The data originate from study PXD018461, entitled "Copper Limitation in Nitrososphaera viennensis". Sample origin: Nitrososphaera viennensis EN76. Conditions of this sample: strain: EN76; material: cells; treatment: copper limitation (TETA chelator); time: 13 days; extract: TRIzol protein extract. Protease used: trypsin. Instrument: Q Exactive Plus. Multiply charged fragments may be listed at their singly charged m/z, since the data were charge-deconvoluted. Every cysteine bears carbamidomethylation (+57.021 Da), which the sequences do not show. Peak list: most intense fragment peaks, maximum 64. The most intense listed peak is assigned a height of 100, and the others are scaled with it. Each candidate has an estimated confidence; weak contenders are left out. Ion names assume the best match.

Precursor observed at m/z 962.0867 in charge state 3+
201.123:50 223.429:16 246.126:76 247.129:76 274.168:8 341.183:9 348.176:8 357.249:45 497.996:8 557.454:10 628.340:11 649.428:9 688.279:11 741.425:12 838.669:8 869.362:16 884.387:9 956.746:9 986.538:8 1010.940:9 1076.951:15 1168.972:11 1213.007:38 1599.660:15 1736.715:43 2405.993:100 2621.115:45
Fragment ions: 247.13: y_2; 348.18: y_3; 1599.66: b_13; 1736.72: b_14; 1168.97: b_19^2; 2405.99: b_20-18; 2621.12: b_22-17; 201.12: int(SL); 688.28: int(PWMEGS)
Assignment: [Carbamyl]-FDSAGRHDYYCALHPWMEGSLTVE
Confidence: unlikely
Observed mass: 2883.238 Da